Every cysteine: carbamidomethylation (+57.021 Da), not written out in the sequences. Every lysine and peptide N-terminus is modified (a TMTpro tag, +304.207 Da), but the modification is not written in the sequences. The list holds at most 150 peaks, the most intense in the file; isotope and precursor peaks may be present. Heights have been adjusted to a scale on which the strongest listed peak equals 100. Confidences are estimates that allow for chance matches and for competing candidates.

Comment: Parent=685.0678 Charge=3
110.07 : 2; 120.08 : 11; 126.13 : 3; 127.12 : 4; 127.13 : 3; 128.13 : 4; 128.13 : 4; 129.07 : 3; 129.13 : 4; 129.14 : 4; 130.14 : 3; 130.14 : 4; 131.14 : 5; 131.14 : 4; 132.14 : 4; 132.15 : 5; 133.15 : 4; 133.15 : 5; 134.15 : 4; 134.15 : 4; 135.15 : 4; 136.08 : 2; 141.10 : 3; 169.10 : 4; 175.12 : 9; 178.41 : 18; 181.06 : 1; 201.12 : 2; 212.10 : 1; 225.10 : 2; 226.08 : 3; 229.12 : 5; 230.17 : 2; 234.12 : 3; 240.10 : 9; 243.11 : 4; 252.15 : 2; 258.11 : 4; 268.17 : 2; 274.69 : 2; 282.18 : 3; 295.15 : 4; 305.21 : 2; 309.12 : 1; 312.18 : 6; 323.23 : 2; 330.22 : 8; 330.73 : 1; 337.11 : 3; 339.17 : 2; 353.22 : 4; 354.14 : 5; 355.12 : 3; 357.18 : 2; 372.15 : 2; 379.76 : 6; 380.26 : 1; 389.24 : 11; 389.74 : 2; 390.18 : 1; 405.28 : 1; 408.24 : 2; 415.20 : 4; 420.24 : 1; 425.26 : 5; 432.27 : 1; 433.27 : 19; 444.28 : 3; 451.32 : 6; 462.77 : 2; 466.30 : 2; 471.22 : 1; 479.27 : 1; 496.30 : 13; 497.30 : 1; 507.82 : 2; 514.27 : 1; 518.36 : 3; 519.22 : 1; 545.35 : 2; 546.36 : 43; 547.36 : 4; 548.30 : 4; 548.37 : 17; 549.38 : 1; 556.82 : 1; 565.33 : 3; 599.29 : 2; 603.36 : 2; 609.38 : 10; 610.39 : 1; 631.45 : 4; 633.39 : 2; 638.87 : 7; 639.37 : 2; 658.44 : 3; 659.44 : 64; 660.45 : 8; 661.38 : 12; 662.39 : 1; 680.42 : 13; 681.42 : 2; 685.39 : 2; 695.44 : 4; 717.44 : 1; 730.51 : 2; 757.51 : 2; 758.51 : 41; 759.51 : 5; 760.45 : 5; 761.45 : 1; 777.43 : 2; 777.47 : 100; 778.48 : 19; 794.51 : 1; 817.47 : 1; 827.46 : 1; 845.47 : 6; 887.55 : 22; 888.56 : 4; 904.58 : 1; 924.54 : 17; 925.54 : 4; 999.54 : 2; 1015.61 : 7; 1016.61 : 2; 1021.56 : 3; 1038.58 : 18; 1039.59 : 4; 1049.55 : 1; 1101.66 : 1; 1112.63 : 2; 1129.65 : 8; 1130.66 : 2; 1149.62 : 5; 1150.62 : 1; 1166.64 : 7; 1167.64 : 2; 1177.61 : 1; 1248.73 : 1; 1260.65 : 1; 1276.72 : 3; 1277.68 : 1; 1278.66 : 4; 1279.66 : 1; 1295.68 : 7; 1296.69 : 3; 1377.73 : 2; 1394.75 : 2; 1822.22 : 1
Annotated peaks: 175.12 y1 +R, 312.18 y2 +H, 425.26 y3 +I, 496.30 y4 +A, 609.38 y5 +I, 680.42 y6 +A, 777.47 y7 +P, 389.24 y7 2+, 924.54 y8 +F, 462.77 y8 2+, 1038.58 y9 +N, 1166.64 y10 +Q, 1295.68 y11 +E, 1394.75 y12 +V, 433.27 b1 +Q, 546.36 b2 +L, 659.44 b3 +L, 758.51 b4 +V, 887.55 b5 +E, 1015.61 b6 +Q, 1129.65 b7 +N, 1276.72 b8 +F, 295.15 y2-NH3, 408.24 y3-NH3, 479.27 y4-NH3, 760.45 y7-NH3, 1021.56 y9-NH3, 1149.62 y10-NH3, 1277.68 y11-H2O, 1278.66 y11-NH3, 1377.73 y12-NH3, 1112.63 b7-NH3, 405.28 a1, 518.36 a2, 631.45 a3, 730.51 a4, 1101.66 a7, 1248.73 a8, 141.10 PA-CO internal, 169.10 PA internal, 201.12 VE-CO internal, 229.12 VE internal, 240.10 EQ-H2O internal, 243.11 QN internal, 258.11 EQ internal, 282.18 PAI internal, 339.17 VEQ-H2O internal, 353.22 PAIA internal, 354.14 EQN-H2O internal, 357.18 VEQ internal, 372.15 EQN internal, 390.18 QNF internal, 466.30 PAIAI internal, 471.22 VEQN internal, 519.22 EQNF internal, 603.36 PAIAIH internal, 110.07 imm(H), 120.08 imm(F), 305.21 whole tag, 126.13 reporter ion, 127.12 reporter ion, 127.13 reporter ion, 128.13 reporter ion, 128.13 reporter ion, 129.13 reporter ion, 129.14 reporter ion, 130.14 reporter ion, 130.14 reporter ion, 131.14 reporter ion, 131.14 reporter ion, 132.14 reporter ion, 132.15 reporter ion, 133.15 reporter ion, 133.15 reporter ion, 134.15 reporter ion, 134.15 reporter ion, 135.15 reporter ion, 389.74 y7 2+ M+1, 497.30 y4 M+1, 547.36 b2 M+1, 610.39 y5 M+1, 660.45 b3 M+1, 681.42 y6 M+1, 759.51 b4 M+1, 761.45 y7-NH3 M+1, 778.48 y7 M+1, 888.56 b5 M+1, 925.54 y8 M+1, 1016.61 b6 M+1, 1039.59 y9 M+1, 1130.66 b7 M+1, 1150.62 y10-NH3 M+1, 1167.64 y10 M+1, 1279.66 y11-NH3 M+1, 1296.69 y11 M+1
ID: QLLVEQNFPAIAIHR (confidence 0.99)
Formula: C88[13C]7H154N24[15N]2O24; Mass error: +0.5 ppm; Cleavages seen: 14 of 14; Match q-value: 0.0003; Observed mass: 2052.182 Da; Stretches of unproven order: none

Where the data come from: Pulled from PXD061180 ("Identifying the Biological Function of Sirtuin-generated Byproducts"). The sample originates from Homo sapiens. Recorded for this sample: strain: HCT116; material: cell lysate; extract: soluble fraction after 48-58 °C heat gradient; multiplexed treatments: water control, O-acetyl-ADP-ribose, ADP-ribose, nicotinamide, NAD, AMP (1 mM each). Peptides were produced with trypsin as the protease. MS/MS on Orbitrap Fusion Lumos, fragmentation by HCD.